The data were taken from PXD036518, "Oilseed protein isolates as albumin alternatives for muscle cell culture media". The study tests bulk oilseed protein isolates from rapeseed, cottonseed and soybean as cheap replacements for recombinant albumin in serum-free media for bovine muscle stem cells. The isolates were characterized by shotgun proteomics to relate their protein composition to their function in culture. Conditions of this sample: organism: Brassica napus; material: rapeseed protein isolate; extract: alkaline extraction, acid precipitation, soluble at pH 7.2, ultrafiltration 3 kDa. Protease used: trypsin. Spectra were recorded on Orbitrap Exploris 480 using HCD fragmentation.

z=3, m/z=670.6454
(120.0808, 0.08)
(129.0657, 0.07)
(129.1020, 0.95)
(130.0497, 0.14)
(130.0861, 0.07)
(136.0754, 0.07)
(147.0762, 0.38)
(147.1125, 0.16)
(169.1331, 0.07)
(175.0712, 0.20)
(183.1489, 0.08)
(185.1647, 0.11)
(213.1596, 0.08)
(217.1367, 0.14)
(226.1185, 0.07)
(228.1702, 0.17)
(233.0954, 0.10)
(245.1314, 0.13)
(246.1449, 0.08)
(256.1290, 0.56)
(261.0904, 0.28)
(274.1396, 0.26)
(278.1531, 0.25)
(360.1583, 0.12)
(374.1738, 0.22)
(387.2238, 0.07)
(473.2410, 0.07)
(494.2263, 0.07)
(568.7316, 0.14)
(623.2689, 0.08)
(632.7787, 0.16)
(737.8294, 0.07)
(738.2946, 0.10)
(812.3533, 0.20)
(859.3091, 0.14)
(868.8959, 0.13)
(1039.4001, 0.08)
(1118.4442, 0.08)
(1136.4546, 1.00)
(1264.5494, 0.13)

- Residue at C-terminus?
  Lysine (K).

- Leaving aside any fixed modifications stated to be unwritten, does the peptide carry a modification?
  No.

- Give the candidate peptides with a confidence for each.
  SSVLMEVKPWDDETDMK
Probability correct: 0.99

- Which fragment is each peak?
  * 1136.4546 = y9
* 129.1020 = y1-H2O
* 256.1290 = b3-H2O
* 147.0762 = a2
* 261.0904 = internal-ME
* 274.1396 = b3
* 278.1531 = y2
* 374.1738 = internal-LME
* 812.3533 = y13²⁺
* 175.0712 = b2
* 228.1702 = internal-VK
* 147.1125 = y1
* 632.7787 = y10²⁺
* 568.7316 = y9²⁺
* 217.1367 = internal-LM-CO
* 1264.5494 = y10
* 245.1314 = internal-LM
* 868.8959 = y14²⁺
* 360.1583 = internal-MEV
* 185.1647 = internal-VL-CO
* 738.2946 = y6
* 233.0954 = internal-ME-CO
* 1118.4442 = y9-H2O
* 246.1449 = a3
* 1039.4001 = y8
* 213.1596 = internal-VL
* 623.2689 = y5
* 130.0861 = y1-NH3
* 494.2263 = y4
* 473.2410 = internal-VLME
* 387.2238 = b4
* 737.8294 = y12-H2O²⁺